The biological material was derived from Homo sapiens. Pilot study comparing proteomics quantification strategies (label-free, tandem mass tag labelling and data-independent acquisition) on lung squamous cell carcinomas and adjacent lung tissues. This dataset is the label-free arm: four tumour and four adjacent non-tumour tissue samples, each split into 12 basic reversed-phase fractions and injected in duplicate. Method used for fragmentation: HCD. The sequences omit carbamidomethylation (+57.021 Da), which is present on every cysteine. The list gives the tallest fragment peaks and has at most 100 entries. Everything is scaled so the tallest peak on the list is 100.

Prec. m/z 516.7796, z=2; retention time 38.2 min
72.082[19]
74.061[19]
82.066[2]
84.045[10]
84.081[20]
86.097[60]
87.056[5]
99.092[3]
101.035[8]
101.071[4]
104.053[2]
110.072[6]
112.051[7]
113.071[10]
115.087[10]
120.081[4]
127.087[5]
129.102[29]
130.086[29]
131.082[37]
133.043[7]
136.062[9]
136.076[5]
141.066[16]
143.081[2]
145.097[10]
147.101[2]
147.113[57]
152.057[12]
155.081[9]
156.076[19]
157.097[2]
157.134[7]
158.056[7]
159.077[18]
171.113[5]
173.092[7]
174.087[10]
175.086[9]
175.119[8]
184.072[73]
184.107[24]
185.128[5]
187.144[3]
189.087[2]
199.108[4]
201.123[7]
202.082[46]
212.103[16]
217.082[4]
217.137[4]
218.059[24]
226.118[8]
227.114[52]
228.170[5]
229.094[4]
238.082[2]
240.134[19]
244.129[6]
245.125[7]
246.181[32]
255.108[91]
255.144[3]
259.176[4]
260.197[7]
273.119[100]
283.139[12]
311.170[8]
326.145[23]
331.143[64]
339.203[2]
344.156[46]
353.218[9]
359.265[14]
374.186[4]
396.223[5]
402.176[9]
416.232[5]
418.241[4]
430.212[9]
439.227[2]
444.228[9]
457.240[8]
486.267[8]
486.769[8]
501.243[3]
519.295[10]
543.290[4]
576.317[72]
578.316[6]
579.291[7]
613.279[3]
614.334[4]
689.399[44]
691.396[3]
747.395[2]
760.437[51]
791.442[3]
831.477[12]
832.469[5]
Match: [+43.0058]-GTAALGCLVK
Confidence in the match: very strong
Modified residues: carbamylation on the N-terminus
Precursor mass error: +1.2 ppm
What each peak is:
* 72.082 = imm. V
* 74.061 = imm. T
* 84.081 = imm. K-17
* 86.097 = imm. L/I
* 101.035 = b_1
* 115.087 = internal AA-28
* 129.102 = y_1-18
* 130.086 = y_1-17
* 133.043 = imm. C(cam)
* 143.081 = internal AA
* 145.097 = internal TA-28
* 147.113 = y_1
* 155.081 = internal TA-18
* 157.134 = internal AL-28
* 171.113 = internal LG
* 173.092 = internal TA
* 174.087 = a_2
* 184.072 = b_2-18
* 185.128 = internal AL
* 202.082 = b_2
* 218.059 = internal GC
* 226.118 = internal TAA-18
* 228.170 = y_2-18
* 244.129 = internal TAA
* 245.125 = a_3
* 246.181 = y_2
* 255.108 = b_3-18
* 273.119 = b_3
* 326.145 = b_4-18
* 331.143 = internal LGC
* 344.156 = b_4
* 359.265 = y_3
* 430.212 = internal GCLV
* 439.227 = b_5-18
* 444.228 = internal LGCL
* 457.240 = b_5
* 519.295 = y_4
* 576.317 = y_5
* 689.399 = y_6
* 760.437 = y_7
* 831.477 = y_8